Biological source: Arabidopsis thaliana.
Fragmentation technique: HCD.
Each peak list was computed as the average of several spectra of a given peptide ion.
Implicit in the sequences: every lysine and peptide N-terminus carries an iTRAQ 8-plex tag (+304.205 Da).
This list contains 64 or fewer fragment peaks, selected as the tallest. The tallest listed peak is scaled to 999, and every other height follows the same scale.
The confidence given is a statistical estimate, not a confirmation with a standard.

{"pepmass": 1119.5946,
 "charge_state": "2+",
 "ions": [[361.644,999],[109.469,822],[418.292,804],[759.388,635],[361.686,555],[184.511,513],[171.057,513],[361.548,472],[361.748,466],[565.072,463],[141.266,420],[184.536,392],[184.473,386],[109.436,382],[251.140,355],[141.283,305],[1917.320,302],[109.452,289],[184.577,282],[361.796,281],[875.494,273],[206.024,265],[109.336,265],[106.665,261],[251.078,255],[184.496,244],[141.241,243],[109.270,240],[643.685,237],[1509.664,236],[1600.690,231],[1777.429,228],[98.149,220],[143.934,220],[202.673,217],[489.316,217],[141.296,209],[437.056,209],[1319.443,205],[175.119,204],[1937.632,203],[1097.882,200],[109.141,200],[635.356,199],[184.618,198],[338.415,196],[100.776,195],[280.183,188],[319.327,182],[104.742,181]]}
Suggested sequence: LASLADLYVNDAFGTAHR
Conf.: 0.90
Chemical formula: C93[13C]7H156N27[15N]O30 | Calculated monoisotopic mass: 2237.1747 Da | Backbone bonds with an ion: 5 of 17 | Residues the ladder does not order: S3-D6, L7-D11, A12-H17
Interpreted peaks:
175.119 y1
418.292 b1
489.316 b2
759.388 y7
875.494 b6